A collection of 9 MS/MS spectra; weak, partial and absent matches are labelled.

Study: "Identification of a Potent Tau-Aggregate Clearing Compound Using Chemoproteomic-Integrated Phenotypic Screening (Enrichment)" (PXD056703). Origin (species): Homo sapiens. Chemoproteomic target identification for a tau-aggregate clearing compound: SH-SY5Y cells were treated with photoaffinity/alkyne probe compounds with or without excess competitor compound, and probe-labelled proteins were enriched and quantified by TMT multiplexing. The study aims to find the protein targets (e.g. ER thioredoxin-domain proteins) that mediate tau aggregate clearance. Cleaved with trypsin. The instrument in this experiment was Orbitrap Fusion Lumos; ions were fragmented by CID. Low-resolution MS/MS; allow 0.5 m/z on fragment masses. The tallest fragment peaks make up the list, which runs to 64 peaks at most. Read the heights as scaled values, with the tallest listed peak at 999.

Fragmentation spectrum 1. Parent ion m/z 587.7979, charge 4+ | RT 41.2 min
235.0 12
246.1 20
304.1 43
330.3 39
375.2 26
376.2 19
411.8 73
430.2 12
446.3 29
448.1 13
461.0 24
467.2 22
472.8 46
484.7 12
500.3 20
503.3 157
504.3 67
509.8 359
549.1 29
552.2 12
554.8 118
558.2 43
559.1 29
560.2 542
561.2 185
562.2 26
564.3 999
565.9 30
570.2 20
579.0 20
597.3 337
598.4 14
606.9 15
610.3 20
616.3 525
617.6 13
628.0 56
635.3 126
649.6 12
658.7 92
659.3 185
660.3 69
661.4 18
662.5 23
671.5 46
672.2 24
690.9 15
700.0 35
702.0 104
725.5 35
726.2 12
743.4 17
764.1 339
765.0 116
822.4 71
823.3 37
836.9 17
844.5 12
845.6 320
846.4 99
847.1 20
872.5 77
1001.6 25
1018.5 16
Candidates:
- (+229.16)-RNAHSATTWSGQYVGGAEAR 99%
Molecular formula: C97[13C]4H155N32[15N]O32
Cleavages seen: 11 of 19
Measured neutral mass: 2347.162 Da
Termini: one end was not made by the enzyme
Residues whose order the peaks leave open: R1-N2, A3-W9, A19-R20
Matched peaks:
246.1  y2
375.2  y3
446.3  y4
503.3  y5
560.2  y6
659.3  y7
330.3  y7^2+
822.4  y8
411.8  y8^2+
500.3  b2
628.0  b9^2+
671.5  b10^2+
700.0  b11^2+
764.1  b12^2+
509.8  b12^3+
845.6  b13^2+
564.3  b13^3+
597.3  b14^3+
616.3  b15^3+
635.3  b16^3+
658.7  b17^3+
702.0  b18^3+
561.2  y6 M+1
660.3  y7 M+1
823.3  y8 M+1

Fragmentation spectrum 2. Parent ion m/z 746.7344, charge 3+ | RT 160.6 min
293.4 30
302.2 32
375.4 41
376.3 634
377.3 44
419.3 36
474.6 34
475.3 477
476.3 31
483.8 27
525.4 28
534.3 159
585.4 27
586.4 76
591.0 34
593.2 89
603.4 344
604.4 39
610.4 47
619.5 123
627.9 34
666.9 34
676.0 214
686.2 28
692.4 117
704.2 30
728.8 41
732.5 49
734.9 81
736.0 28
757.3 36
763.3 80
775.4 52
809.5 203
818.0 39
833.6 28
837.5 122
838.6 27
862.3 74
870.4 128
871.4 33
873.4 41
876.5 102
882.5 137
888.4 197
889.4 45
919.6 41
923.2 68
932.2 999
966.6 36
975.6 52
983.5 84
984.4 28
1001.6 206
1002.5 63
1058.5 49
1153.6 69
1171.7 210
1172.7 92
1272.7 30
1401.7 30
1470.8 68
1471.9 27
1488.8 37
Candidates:
- EGTIGDMAILGITESFQVK(+229.16) 99%
Molecular formula: C96[13C]4H165N22[15N]O32S
Cleavages seen: 14 of 18
Measured neutral mass: 2237.181 Da
Residues whose order the peaks leave open: E1-I4, G5-D6
Matched peaks:
376.3  y1
475.3  y2
603.4  y3
302.2  y3^2+
837.5  y5
419.3  y5^2+
966.6  y6
483.8  y6^2+
534.3  y7^2+
591.0  y8^2+
619.5  y9^2+
676.0  y10^2+
833.6  y13^2+
919.6  y15^2+
704.2  b7
775.4  b8
888.4  b9
1001.6  b10
1058.5  b11
1171.7  b12
1272.7  b13
1401.7  b14
1488.8  b15
882.5  b17^2+
932.2  b18^2+
585.4  y3-H2O
610.4  y9-H2O^2+
666.9  y10-H2O^2+
686.2  b7-H2O
757.3  b8-H2O
870.4  b9-H2O
983.5  b10-H2O
1153.6  b12-H2O
627.9  b13-H2O^2+
692.4  b14-H2O^2+
1470.8  b15-H2O
809.5  b16-H2O^2+
873.4  b17-H2O^2+
377.3  y1 M+1
476.3  y2 M+1
604.4  y3 M+1
838.6  y5 M+1
871.4  b9-H2O M+1
889.4  b9 M+1
984.4  b10-H2O M+1
1002.5  b10 M+1
1172.7  b12 M+1
1471.9  b15-H2O M+1

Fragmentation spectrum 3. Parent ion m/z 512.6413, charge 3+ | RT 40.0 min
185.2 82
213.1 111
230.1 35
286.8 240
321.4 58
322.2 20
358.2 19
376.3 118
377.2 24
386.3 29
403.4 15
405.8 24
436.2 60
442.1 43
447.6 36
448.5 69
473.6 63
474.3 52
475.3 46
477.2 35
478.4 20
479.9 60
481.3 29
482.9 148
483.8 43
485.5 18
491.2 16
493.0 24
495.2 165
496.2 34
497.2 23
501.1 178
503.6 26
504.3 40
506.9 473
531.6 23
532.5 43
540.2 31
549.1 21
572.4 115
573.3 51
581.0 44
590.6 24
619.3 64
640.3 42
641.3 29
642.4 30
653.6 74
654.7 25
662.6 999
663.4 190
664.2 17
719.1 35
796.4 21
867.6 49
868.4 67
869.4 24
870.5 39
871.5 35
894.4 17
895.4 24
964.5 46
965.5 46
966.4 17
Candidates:
- VLSGTIHAGQPVK(+229.16) 99%
Molecular formula: C66[13C]4H119N18[15N]O19
Cleavages seen: 4 of 12
Measured neutral mass: 1534.902 Da
Residues whose order the peaks leave open: S3-Q10, P11-V12
Matched peaks:
376.3  y1
572.4  y3
662.6  y11^2+
719.1  y12^2+
213.1  b2
964.5  b10
482.9  b10^2+
185.2  a2
506.9  parent-H2O^3+
377.2  y1 M+1
573.3  y3 M+1

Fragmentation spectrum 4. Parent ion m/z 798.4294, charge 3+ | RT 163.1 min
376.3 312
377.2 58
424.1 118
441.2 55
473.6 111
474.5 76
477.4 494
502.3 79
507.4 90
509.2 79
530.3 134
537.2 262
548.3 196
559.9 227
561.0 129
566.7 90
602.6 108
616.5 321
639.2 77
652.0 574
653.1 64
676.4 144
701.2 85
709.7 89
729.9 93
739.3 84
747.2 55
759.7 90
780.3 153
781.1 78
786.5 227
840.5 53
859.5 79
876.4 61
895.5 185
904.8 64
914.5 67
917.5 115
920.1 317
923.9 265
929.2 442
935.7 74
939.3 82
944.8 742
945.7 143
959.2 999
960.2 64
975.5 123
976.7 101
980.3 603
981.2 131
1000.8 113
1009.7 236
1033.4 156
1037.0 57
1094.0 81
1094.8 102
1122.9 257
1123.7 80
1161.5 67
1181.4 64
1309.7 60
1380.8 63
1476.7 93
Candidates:
- YM(+15.99)LLPNQVWDSIIQQATK(+229.16) 99%
Molecular formula: C106[13C]4H174N25[15N]O31S
Cleavages seen: 10 of 17
Measured neutral mass: 2392.266 Da
Residues whose order the peaks leave open: Y1-L3, P5-Q7, D10-I12, I13-Q14
Matched peaks:
376.3  y1
477.4  y2
548.3  y3
676.4  y4
917.5  y6
616.5  y9^2+
759.7  y11^2+
929.2  y14^2+
424.1  b3
537.2  b4
876.4  b7
975.5  b8
1161.5  b9
1476.7  b12
739.3  b12^2+
923.9  b15^2+
959.2  b16^2+
1009.7  b17^2+
530.3  y3-H2O
920.1  y14-H2O^2+
729.9  b12-H2O^2+
914.5  b15-H2O^2+
1000.8  b17-H2O^2+
786.5  b13-H2O^2+ or y5-H2O
377.2  y1 M+1

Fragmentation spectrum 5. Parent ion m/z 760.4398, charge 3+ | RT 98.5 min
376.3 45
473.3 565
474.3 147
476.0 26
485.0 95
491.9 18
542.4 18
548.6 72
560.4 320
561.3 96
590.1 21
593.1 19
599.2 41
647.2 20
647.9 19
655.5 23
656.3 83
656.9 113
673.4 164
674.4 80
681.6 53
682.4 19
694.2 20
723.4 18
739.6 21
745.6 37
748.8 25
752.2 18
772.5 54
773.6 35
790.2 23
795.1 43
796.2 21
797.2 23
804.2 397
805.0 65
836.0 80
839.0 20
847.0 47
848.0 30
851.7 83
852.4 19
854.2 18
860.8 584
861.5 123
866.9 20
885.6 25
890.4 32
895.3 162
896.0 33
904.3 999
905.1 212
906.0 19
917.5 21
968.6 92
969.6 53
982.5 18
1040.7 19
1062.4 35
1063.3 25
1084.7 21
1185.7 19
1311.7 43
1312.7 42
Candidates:
- K(+229.16)YEQGFITDPVVLSPK(+229.16) 80%
- (+229.16)-KYEQGFITDPVVLSPK(+229.16) 15%
Measured neutral mass: 2278.298 Da
Matched peaks (best match):
376.3  y1
473.3  y2
560.4  y3
673.4  y4
772.5  y5
968.6  y7
485.0  y7^2+
982.5  b6
1311.7  b9
656.3  b9^2+
804.2  b12^2+
860.8  b13^2+
904.3  b14^2+
655.5  y4-H2O
851.7  b13-H2O^2+
895.3  b14-H2O^2+ or b14-NH3^2+
474.3  y2 M+1
561.3  y3 M+1
674.4  y4 M+1
773.6  y5 M+1
969.6  y7 M+1
1312.7  b9 M+1

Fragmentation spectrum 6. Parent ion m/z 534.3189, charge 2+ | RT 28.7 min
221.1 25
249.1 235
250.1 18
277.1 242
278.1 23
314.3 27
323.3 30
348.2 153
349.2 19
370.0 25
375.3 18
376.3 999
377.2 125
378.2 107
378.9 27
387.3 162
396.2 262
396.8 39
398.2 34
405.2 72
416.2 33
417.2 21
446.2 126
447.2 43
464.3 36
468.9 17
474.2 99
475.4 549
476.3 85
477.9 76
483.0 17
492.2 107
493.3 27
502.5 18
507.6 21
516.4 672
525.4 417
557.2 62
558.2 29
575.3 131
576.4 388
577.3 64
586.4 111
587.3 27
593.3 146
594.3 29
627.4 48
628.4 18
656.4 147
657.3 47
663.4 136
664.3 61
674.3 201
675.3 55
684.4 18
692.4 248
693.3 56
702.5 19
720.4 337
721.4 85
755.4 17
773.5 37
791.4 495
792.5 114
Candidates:
- LYAGSTVK(+229.16) 99%
Molecular formula: C46[13C]4H83N10[15N]O14
Cleavages seen: 7 of 7
Measured neutral mass: 1066.623 Da
Residues whose order the peaks leave open: none
Matched peaks:
376.3  y1
475.4  y2
576.4  y3
663.4  y4
720.4  y5
791.4  y6
396.2  y6^2+
477.9  y7^2+
277.1  b2
348.2  b3
405.2  b4
492.2  b5
593.3  b6
692.4  b7
773.5  y6-H2O
474.2  b5-H2O
575.3  b6-H2O
674.3  b7-H2O
249.1  a2
464.3  a5
387.3  y6-H2O^2+ or b4-H2O
525.4  parent-H2O^2+
377.2  y1 M+1
476.3  y2 M+1
493.3  b5 M+1
577.3  y3 M+1
594.3  b6 M+1
675.3  b7-H2O M+1
693.3  b7 M+1
721.4  y5 M+1
792.5  y6 M+1

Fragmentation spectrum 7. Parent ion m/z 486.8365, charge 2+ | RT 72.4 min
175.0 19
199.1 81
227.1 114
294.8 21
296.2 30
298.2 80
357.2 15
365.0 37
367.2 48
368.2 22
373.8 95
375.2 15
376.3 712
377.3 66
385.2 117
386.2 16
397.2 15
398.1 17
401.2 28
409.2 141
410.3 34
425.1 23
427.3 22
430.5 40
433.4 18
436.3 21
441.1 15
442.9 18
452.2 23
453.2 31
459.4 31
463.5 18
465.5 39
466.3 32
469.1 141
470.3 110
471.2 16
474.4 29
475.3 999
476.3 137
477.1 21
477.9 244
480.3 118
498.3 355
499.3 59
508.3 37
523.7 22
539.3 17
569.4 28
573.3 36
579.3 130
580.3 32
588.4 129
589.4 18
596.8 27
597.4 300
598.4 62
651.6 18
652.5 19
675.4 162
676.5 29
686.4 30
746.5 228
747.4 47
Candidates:
- LLASLVK(+229.16) 99%
Molecular formula: C43[13C]4H86N9[15N]O11
Cleavages seen: 5 of 6
Measured neutral mass: 971.658 Da
Residues whose order the peaks leave open: none
Matched peaks:
376.3  y1
475.3  y2
588.4  y3
675.4  y4
746.5  y5
373.8  y5^2+
227.1  b2
298.2  b3
385.2  b4
498.3  b5
597.4  b6
367.2  b4-H2O
480.3  b5-H2O
579.3  b6-H2O
199.1  a2
569.4  a6
477.9  parent-H2O^2+
377.3  y1 M+1
386.2  b4 M+1
476.3  y2 M+1
499.3  b5 M+1
580.3  b6-H2O M+1
589.4  y3 M+1
598.4  b6 M+1
676.5  y4 M+1
747.4  y5 M+1

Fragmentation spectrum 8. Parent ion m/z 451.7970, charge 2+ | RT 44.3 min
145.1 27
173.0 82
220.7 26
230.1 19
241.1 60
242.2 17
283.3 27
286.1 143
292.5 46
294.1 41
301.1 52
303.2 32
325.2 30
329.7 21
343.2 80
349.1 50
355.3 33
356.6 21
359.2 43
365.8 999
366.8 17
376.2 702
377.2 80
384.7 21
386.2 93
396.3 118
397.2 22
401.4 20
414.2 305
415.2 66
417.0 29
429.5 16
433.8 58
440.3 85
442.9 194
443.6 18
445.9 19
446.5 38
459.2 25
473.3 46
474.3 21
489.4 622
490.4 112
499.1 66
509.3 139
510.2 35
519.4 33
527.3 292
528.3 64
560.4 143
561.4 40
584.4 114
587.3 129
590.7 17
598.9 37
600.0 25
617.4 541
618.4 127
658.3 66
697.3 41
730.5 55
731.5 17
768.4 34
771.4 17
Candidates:
- TAIGALK(+229.16) 99%
Molecular formula: C38[13C]4H76N9[15N]O11
Cleavages seen: 5 of 6
Measured neutral mass: 901.579 Da
Residues whose order the peaks leave open: T1-A2
Matched peaks:
376.2  y1
489.4  y2
560.4  y3
617.4  y4
730.5  y5
365.8  y5^2+
173.0  b2
286.1  b3
343.2  b4
414.2  b5
527.3  b6
325.2  b4-H2O
396.3  b5-H2O
509.3  b6-H2O
145.1  a2
386.2  a5
442.9  parent-H2O^2+
377.2  y1 M+1
397.2  b5-H2O M+1
415.2  b5 M+1
490.4  y2 M+1
510.2  b6-H2O M+1
528.3  b6 M+1
561.4  y3 M+1
618.4  y4 M+1
731.5  y5 M+1

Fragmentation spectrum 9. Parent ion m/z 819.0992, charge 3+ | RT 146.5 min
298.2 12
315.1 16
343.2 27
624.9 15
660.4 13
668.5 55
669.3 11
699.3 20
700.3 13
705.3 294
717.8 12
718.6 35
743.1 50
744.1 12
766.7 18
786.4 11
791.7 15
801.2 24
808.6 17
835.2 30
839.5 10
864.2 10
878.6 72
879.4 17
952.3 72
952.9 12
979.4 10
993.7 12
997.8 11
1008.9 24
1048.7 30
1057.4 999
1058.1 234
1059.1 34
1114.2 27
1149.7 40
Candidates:
- SAALPIFSSFVSNWDEATK(+229.16)R 90%
Molecular formula: C109[13C]4H172N27[15N]O33
Cleavages seen: 7 of 19
Measured neutral mass: 2454.276 Da
Residues whose order the peaks leave open: S1-A3, S9-V11, S12-R20
Matched peaks:
668.5  y9^2+
835.2  y12^2+
878.6  y13^2+
952.3  y14^2+
1008.9  y15^2+
1057.4  y16^2+
705.3  y16^3+
743.1  y17^3+
343.2  b4